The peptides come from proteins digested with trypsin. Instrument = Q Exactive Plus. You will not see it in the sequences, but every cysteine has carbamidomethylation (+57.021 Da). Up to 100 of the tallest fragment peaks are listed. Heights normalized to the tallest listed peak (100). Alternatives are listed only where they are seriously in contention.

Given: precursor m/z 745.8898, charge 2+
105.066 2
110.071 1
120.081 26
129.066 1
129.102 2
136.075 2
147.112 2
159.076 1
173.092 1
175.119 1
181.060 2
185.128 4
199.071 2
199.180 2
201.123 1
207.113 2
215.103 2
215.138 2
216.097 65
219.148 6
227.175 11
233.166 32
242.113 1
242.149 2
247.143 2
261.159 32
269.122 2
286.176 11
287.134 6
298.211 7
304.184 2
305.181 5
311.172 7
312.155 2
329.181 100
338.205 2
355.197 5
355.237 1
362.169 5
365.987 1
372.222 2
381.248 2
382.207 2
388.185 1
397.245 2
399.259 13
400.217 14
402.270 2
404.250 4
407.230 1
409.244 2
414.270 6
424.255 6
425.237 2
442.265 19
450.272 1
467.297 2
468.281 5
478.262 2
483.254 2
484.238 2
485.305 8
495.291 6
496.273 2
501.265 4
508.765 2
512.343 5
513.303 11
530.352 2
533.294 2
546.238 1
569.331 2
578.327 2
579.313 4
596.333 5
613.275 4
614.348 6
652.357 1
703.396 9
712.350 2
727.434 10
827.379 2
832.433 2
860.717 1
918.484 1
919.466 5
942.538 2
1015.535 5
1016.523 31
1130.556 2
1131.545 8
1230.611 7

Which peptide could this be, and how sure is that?
LFVDPSQ[Deamidated]GLEVTGK
Posterior probability: 99%

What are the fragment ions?
120.081 = imm F, 129.102 = y1-H2O, 147.112 = y1, 233.166 = a2, 261.159 = b2, 305.181 = y3, 312.155 = internal-VDP, 362.169 = internal-FVD, 404.250 = y4, 484.238 = internal-PSQ[Deamidated]GL, 508.765 = y10++, 533.294 = y5, 703.396 = y7, 832.433 = y8, 919.466 = y9, 1016.523 = y10, 1131.545 = y11, 1230.611 = y12

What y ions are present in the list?
y1, y3, y4, y5, y7, y8, y9, y10, y11 and y12.

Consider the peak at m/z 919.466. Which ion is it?
m/z 919.466 corresponds to y9, i.e. the last 9 residues (SQGLEVTGK), charge 1+.

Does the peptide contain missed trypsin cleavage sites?
Missed sites: 0.

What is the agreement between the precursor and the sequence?
That is an error of -0.9 ppm, since the calculated m/z is 745.8905.